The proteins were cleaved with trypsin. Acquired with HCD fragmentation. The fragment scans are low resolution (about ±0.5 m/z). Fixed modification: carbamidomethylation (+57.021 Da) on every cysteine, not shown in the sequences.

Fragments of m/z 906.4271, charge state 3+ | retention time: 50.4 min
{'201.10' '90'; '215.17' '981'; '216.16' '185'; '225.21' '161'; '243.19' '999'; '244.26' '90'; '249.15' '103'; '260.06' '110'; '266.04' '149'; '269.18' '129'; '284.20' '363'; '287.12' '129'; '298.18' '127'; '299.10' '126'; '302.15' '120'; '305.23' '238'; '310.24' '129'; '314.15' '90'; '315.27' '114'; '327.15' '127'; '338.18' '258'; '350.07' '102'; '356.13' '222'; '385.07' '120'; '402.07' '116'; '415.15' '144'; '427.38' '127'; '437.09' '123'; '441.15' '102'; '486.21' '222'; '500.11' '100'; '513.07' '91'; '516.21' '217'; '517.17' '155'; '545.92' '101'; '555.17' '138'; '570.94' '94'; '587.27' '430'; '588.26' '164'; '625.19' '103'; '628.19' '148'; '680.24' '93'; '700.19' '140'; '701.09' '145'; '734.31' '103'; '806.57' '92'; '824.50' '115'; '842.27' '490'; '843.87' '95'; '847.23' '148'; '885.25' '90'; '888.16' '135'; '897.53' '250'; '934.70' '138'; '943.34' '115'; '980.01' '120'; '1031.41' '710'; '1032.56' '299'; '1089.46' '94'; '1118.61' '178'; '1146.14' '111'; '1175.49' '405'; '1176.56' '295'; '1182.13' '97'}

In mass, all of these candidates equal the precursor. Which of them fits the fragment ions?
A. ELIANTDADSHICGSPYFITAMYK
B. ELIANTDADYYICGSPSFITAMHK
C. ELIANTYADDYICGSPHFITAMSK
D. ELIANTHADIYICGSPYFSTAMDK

Candidate B.

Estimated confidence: confident
Explained peaks: 243.19 = b2, 215.17 = a2, 1031.41 = y9, 587.27 = y5, 1175.49 = y11, 284.20 = y2, 1032.56 = y9 M+1, 1176.56 = y11 M+1, 338.18 = b3-H2O, 356.13 = b3, 486.21 = y4, 1118.61 = y10, 588.26 = y5 M+1, 266.04 = y2-H2O, 847.23 = y7, 415.15 = y3, 700.19 = y6, 888.16 = y15++, 427.38 = b4, 943.34 = b9, 1146.14 = y20++, 843.87 = b15++, 1089.46 = b10-NH3 or y19++, 806.57 = y14++